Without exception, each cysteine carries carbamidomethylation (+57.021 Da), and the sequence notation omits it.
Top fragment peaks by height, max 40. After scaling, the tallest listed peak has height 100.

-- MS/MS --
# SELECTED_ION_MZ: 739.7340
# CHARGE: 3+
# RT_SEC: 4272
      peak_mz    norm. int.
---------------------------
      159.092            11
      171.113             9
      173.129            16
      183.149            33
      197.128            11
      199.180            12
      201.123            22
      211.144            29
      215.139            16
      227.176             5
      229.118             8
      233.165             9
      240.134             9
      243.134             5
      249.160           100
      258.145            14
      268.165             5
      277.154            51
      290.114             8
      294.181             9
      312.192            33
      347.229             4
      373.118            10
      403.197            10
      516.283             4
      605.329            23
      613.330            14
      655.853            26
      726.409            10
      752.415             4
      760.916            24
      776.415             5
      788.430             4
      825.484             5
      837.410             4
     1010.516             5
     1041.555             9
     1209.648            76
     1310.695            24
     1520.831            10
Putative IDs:
1. LYLGSYPITPATDVLHELSK 90%
PTMs: none
Calculated monoisotopic mass: 2216.1729 Da
Precursor mass error: +3.3 ppm
Bond coverage: 9 of 19
Peak identities: {"347.229": "y3", "613.330": "y5", "726.409": "y6", "825.484": "y7", "1041.555": "y9", "1209.648": "y11", "605.329": "y11^2+", "1310.695": "y12", "655.853": "y12^2+", "1520.831": "y14", "760.916": "y14^2+", "277.154": "b2", "516.283": "b5-H2O", "249.160": "a2", "171.113": "int(LG)", "173.129": "int(LS-CO)", "183.149": "int(PI-CO)", "197.128": "int(IT-H2O)", "201.123": "int(LS)", "211.144": "int(PI)", "215.139": "int(IT)", "240.134": "int(LGS-H2O)", "243.134": "int(EL)", "258.145": "int(LGS)", "294.181": "int(PIT-H2O)", "312.192": "int(PIT)"}

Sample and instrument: Proteins were subjected to digestion with trypsin. Which instrument? Q Exactive HF.